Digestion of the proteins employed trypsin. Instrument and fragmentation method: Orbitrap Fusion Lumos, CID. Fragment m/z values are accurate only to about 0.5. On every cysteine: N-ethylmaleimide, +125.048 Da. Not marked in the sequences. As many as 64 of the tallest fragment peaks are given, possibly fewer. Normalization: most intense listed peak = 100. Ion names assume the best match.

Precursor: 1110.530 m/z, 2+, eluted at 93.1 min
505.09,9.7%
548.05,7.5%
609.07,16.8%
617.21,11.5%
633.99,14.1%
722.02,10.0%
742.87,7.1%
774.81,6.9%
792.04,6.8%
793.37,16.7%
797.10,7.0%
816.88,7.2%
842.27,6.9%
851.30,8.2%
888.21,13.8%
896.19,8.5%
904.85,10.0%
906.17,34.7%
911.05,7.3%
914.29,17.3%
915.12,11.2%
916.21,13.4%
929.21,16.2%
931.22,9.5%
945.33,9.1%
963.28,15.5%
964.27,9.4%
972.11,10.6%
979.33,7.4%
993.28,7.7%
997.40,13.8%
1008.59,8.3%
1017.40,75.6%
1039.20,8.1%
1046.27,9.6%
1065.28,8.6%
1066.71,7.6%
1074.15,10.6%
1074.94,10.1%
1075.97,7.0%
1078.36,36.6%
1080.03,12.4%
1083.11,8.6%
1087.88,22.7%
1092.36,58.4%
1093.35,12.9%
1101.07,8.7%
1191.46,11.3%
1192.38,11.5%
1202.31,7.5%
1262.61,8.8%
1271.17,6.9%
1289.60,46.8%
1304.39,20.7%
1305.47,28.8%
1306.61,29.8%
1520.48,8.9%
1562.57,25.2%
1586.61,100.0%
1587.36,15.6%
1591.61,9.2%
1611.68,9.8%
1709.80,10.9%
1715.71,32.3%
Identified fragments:
- 1586.61: y14
- 1289.60: y11
- 1715.71: y15
- 914.29: b8-NH3
- 609.07: y5
- 633.99: b5
- 997.40: y8-NH3
- 617.21: b5-NH3
- 915.12: b8-NH3 M+1
- 972.11: y17++
- 722.02: y6
- 1611.68: b14
- 505.09: b4
- 931.22: b8
- 851.30: y7
- 1202.31: y10
Best candidate: NYNIEPSISTSYEIGTEFR
Probability: 0.99
Formula: C98H146N24O35
Calculated mass: 2219.0382 Da
Backbone bonds with an ion: 8 of 18
Observed mass: 2219.045 Da